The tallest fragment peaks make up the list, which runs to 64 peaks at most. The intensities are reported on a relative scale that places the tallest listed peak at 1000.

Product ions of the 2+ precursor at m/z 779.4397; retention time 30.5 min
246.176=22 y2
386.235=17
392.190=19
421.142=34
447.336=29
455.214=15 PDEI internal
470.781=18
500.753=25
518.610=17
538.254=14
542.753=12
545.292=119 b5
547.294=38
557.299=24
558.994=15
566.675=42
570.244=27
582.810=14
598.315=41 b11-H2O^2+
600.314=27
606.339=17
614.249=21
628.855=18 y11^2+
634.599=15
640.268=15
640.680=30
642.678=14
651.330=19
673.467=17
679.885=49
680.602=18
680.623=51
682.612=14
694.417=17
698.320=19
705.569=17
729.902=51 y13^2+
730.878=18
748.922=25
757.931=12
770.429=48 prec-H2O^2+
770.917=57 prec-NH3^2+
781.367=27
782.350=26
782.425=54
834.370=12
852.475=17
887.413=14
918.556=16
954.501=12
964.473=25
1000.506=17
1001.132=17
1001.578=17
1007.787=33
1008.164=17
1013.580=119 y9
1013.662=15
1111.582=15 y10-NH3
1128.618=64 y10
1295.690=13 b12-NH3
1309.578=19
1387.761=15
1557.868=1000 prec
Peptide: VTTKDPDEIITVVK [favoured, 65%]
Neutral mass: 1556.865 Da

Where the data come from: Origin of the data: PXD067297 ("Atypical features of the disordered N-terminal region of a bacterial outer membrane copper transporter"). The biological material was derived from Caulobacter vibrioides NA1000. The sample: strain: NA1000; medium: PYE. Digestion enzyme: trypsin. Data acquired on timsTOF Pro.